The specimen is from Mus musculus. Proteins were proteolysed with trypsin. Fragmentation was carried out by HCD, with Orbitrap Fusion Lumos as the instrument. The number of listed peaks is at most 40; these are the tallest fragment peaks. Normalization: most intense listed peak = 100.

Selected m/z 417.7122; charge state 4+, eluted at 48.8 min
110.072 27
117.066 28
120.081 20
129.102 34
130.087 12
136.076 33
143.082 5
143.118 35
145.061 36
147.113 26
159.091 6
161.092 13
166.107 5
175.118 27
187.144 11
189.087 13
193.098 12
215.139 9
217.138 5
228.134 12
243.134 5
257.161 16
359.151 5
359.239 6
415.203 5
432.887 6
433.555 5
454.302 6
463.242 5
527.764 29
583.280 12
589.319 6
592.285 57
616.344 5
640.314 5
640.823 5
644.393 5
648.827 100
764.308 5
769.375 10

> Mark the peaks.
648.83  y10(2+)
592.29  y9(2+)
145.06  b2
527.76  y8(2+)
117.07  a2
110.07  immonium H
175.12  y1
228.13  int. GGI
583.28  y9-H2O(2+)
769.38  y6
215.14  int. LE-CO
432.89  y10(3+)
640.31  y10-NH3(2+)
463.24  y7(2+)
243.13  int. LE

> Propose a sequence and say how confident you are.
SGGGILEERPLSHC[+57.0215]R, 99%

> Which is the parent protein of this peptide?
ATPase family AAA domain-containing protein 5 (Atad5, Q4QY64), residues 1394 to 1408.

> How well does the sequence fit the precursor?
A theoretical m/z of 417.7125 puts the error at -0.7 ppm.

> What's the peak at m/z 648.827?
You are looking at y10(2+) at m/z 648.827, which corresponds to the last 10 residues (LEERPLSHCR), charge 2+.